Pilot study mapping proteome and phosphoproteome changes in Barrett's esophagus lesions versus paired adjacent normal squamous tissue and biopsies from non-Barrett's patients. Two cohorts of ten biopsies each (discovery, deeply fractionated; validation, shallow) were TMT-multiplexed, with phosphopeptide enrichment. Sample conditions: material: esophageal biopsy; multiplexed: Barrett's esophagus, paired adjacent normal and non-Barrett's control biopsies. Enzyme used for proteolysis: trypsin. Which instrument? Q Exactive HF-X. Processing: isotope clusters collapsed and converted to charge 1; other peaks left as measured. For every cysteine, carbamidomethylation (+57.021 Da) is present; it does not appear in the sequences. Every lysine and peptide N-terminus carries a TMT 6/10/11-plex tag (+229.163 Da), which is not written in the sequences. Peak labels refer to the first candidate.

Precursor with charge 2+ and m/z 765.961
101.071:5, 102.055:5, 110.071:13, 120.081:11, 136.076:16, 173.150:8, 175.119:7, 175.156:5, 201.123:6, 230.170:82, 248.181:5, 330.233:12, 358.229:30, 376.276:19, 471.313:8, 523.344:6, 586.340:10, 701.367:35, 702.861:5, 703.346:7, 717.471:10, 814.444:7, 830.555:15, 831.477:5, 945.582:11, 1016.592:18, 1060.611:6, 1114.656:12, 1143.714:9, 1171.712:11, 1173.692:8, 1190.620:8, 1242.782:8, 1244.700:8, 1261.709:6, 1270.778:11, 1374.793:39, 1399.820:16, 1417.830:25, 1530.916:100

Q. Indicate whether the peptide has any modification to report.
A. No, none.

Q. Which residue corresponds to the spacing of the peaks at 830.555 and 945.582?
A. The spacing of 115.027 matches aspartate (D), whose residue mass is 115.027.

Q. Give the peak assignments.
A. {"376.276": "y(1)", "717.471": "y(4)", "830.555": "y(5)", "945.582": "y(6)", "1173.692": "y(8)", "358.229": "b(1)", "586.340": "b(3)", "701.367": "b(4)", "814.444": "b(5)", "330.233": "a(1)", "1530.916": "precursor", "101.071": "immonium Q", "102.055": "immonium E", "230.170": "intact tag"}

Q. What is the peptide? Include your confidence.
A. QEVDILDLK (secure, 98%)